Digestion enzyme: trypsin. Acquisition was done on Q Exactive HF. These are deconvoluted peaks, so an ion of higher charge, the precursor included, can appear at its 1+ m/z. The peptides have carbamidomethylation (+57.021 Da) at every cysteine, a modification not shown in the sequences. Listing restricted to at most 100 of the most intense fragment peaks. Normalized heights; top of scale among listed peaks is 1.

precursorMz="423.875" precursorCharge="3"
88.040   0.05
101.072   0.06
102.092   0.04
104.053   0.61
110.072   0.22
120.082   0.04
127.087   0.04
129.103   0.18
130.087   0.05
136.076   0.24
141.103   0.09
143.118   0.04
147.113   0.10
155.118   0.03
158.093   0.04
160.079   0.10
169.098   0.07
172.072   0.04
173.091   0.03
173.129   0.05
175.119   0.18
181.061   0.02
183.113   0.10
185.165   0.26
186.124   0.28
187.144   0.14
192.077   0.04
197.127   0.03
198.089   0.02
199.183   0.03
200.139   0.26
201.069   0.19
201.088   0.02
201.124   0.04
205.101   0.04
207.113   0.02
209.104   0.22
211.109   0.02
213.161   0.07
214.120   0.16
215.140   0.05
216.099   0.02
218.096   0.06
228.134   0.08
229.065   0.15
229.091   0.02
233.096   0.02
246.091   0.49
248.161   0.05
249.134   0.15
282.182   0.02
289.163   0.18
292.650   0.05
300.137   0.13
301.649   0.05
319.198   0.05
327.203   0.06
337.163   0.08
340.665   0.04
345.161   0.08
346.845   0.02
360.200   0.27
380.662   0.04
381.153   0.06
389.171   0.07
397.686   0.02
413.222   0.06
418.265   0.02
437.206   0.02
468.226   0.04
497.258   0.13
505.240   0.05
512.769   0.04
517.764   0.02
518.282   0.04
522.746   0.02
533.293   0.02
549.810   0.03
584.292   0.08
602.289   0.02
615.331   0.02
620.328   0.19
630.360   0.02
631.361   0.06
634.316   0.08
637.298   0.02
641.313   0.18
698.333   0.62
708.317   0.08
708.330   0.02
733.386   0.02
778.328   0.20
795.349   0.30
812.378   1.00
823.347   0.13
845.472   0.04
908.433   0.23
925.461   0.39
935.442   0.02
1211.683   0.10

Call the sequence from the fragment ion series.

The precursor's neutral mass is 1268.603 Da, given m/z 423.875 and charge 3+.

Starting from water plus a proton (19.018), the y series reads from the C-terminus:
y1 175.119: +156.101 = R
y? 289.163: +114.044 = tentatively N, or G + G
y? 360.200: +71.037 = A
y? 497.258: +137.058 = H
y? 584.292: +87.034 = S
y? 641.313: +57.021 = G
y? 698.333: +57.020 = G
y? 812.378: +114.045 = N
y? 925.461: +113.083 = L/I
Subtract the last y ion from the whole peptide (MH+): 344.15 = a stretch that the mass alone does not identify

We read the b series from the N-terminus, starting from a proton (1.007):
b2 246.091: +245.084 = a gap consistent with M + N
b3 345.161: +99.070 = V

Partial sequence: {245.084}VLNGGSHA{114.044}R. I and L are not distinguished.

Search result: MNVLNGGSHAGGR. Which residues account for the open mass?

MN weighs 245.083, for the gap of 245.084.
GG weighs 114.043, for the gap of 114.044.
Calculated mass 1268.604 Da; observed 1268.603 Da.

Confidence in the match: secure, 99%
Fragment annotation:
imm M 104.053
imm H 110.072
y(1)-NH3 158.093
internal-NG 172.072
y(1) 175.119
internal-VL-CO 185.165
internal-NV-CO 186.124
internal-LN-CO 200.139
internal-HA 209.104
internal-VL 213.161
internal-NV 214.120
a(2) 218.096
internal-LN 228.134
b(2)-NH3 229.065
b(2) 246.091
y(5)++ 249.134
y(3) 289.163
y(6)++ 292.650
internal-NVL 327.203
y(8)-H2O++ 340.665
b(3) 345.161
y(4) 360.200
y(9)-H2O++ 397.686
y(5) 497.258
y(11)++ 512.769
y(6) 584.292
y(7) 641.313
y(8) 698.333
y(9)-NH3 795.349
y(9) 812.378
y(10)-NH3 908.433
y(10) 925.461